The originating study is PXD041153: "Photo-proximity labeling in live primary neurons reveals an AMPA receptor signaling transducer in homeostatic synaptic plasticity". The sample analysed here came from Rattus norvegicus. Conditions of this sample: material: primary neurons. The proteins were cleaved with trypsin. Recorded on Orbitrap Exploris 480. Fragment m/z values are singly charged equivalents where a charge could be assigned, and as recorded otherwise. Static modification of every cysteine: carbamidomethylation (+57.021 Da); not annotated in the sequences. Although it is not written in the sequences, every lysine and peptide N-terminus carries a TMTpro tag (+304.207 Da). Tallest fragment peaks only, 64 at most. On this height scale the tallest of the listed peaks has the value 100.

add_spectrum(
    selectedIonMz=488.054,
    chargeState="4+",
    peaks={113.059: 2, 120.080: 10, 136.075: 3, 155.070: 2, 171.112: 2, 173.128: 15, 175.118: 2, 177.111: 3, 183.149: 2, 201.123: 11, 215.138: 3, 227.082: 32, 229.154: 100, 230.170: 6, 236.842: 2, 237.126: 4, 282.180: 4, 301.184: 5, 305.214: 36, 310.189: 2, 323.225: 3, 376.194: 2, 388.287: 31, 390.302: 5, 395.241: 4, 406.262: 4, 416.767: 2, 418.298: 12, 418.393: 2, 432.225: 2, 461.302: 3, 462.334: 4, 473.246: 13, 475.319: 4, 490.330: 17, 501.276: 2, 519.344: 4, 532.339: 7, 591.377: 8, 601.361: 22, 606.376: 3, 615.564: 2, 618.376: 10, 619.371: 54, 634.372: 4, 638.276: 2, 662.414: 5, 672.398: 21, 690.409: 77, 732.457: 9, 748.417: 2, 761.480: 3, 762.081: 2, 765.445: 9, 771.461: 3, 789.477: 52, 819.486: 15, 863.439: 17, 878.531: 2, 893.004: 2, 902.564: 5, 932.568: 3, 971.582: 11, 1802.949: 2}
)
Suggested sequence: LGGSAVISLEGKPL (prob. 99%)
Modifications: only the fixed ones | Formula: C76[13C]14H155N17[15N]4O25 | Theoretical neutral mass: 1948.1854 Da | Share of listed intensity explained: 68% | Bonds covered: 8 of 13 | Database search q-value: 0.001
Fragment ions: 171.112 is internal-AV, 173.128 is internal-IS-CO, 201.123 is internal-IS, 229.154 is y2, 305.214 is tag ion, 390.302 is a1, 418.298 is b1, 462.334 is internal-GK-CO, 475.319 is b2, 490.330 is internal-GK, 532.339 is b3, 591.377 is a4, 601.361 is b4-H2O, 619.371 is b4, 662.414 is a5, 672.398 is b5-H2O, 690.409 is b5, 732.457 is internal-LEGK, 761.480 is a6, 771.461 is b6-H2O, 789.477 is b6, 902.564 is b7, 971.582 is b8-H2O